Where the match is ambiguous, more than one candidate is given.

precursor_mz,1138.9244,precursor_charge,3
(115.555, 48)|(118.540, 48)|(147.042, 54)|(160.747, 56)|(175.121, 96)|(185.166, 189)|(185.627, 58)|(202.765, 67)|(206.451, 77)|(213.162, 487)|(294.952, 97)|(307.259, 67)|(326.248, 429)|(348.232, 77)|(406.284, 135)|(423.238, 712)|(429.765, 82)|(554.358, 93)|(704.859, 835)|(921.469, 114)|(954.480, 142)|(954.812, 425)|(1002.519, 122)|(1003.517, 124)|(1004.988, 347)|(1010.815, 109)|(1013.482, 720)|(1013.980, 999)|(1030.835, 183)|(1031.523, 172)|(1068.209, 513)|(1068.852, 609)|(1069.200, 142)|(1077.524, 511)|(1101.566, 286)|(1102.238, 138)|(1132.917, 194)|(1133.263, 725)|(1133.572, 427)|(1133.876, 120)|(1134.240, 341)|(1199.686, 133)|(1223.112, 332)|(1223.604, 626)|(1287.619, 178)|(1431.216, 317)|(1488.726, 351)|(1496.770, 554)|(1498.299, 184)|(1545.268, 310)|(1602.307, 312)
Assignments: 175.12: y1+; 423.24: y3+; 704.86: y11++; 1013.48: y17++; 1077.52: y18++; 1223.11: y20++; 1287.62: y21++; 1431.22: y24++; 1488.73: y25++; 1545.27: y26++; 1068.21: y27+++; 213.16: b2+; 326.25: b3+; 554.36: b5+; 1496.77: b26++; 185.17: a2+; 1132.92: precursor-H2O+++; 1133.26: precursor-NH3+++; 1013.98: y17++ M+1; 1223.60: y20++ M+1
Peptide candidates:
  IVLLDSSLEYKKGESQTDIEITREEDFTR (strong, 90%)
Precursor mass error: +9.1 ppm; From protein: T-complex protein 1 subunit gamma (CCT3, P49368); Neutral mass: 3413.751 Da

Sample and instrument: The sample analysed here came from Homo sapiens. Digested with trypsin. The fragments were produced by HCD.